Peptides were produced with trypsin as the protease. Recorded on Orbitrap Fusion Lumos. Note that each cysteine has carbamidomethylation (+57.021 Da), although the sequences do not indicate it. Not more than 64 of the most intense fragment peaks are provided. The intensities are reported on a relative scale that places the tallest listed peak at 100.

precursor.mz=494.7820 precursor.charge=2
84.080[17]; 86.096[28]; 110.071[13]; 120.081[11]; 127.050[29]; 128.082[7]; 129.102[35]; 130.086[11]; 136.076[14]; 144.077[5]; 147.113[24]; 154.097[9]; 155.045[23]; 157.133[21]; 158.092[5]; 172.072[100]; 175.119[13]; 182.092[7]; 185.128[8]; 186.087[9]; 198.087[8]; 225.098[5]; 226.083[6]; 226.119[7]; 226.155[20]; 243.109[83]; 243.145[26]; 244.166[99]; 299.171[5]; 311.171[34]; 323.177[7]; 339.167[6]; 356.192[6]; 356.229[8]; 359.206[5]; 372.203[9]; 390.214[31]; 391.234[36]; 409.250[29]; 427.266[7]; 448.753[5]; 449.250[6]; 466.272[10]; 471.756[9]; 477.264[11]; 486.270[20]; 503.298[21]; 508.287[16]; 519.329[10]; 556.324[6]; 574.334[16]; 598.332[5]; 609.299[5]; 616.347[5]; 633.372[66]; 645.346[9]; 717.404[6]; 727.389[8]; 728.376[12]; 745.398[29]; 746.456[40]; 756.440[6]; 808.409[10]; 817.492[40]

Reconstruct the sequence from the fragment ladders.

A precursor at m/z 494.7820 with charge 2+ means a neutral mass of 987.549 Da.

We read the y series from the C-terminus, starting from water plus a proton (19.018):
y1 147.113: +128.095 = K
y2 244.166: +97.053 = P
y3 391.234: +147.068 = F
y4 519.329: +128.095 = K
y5 633.372: +114.043 = N
y6 746.456: +113.084 = L/I
y7 817.492: +71.036 = A
How far from the last y ion to MH+? 171.06 = perhaps G + N (order unknown)

b series from the N-terminal end, starting value H+ (1.007):
b2 172.072: +171.065 = perhaps G + N (order unknown)
b3 243.109: +71.037 = A
b4 356.192: +113.083 = L/I
b6 598.332: +242.140 = perhaps E + L/I, or K + N (order unknown)
b7 745.398: +147.066 = F
From the last b ion up to MH+ less water: 225.15 = perhaps K + P (order unknown)

What the steps support is <gap 171.065>ALNKFPK; they leave the rest open. I and L are not distinguished.

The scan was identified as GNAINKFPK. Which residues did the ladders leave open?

171.065 Da is GN, whose residues add up to 171.064.
The whole peptide comes to 987.550 Da, against 987.549 measured.

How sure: 99%
Annotated peaks:
m/z 172.072: b2
m/z 244.166: y2
m/z 243.109: b3
m/z 633.372: y5
m/z 746.456: y6
m/z 817.492: y7
m/z 391.234: y3
m/z 129.102: y1-H2O
m/z 390.214: int. NKF
m/z 745.398: b7
m/z 409.250: y7++
m/z 86.096: imm L/I
m/z 243.145: int. NK
m/z 147.113: y1
m/z 155.045: b2-NH3
m/z 503.298: int. INKF
m/z 157.133: int. AI-CO
m/z 226.155: y2-H2O
m/z 486.270: p-NH3++
m/z 84.080: imm K-NH3
m/z 728.376: b7-NH3
m/z 120.081: imm F
m/z 130.086: y1-NH3
m/z 466.272: y8++
m/z 519.329: y4
m/z 186.087: int. NA
m/z 356.229: int. INK
m/z 185.128: int. AI
m/z 727.389: b7-H2O
m/z 427.266: int. AINK
m/z 339.167: b4-NH3
m/z 226.083: b3-NH3
m/z 356.192: b4
m/z 717.404: a7
m/z 616.347: y5-NH3
m/z 144.077: a2
m/z 598.332: b6
m/z 299.171: int. NAI
m/z 158.092: int. NA-CO
m/z 225.098: b3-H2O